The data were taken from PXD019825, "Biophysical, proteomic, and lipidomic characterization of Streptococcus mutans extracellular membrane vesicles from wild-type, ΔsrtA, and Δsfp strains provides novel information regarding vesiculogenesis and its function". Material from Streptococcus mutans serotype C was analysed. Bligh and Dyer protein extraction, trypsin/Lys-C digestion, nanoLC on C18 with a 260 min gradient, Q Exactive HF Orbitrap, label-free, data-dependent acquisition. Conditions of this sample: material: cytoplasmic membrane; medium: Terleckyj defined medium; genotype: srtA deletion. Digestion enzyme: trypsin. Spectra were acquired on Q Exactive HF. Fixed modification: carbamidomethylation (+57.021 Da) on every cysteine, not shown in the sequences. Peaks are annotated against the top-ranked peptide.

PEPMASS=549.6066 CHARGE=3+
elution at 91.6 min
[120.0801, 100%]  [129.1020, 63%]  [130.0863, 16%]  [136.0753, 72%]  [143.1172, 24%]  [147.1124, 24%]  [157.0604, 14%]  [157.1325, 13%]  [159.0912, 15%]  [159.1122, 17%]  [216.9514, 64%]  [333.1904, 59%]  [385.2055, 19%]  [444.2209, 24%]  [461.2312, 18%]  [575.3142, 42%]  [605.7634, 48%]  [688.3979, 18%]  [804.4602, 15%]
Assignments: y1 = 147.1124, y2 = 333.1904, y4 = 575.3142, y5 = 688.3979, b4 = 385.2055, y1-H2O = 129.1020, y1-NH3 = 130.0863, y3-H2O = 444.2209, a2 = 143.1172, W immonium = 159.0912
Match: LGVDMQEGEIIEWK
Match confidence: 0.90
Calculated mass: 1645.8022 Da
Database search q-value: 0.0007
Neutral mass: 1645.798 Da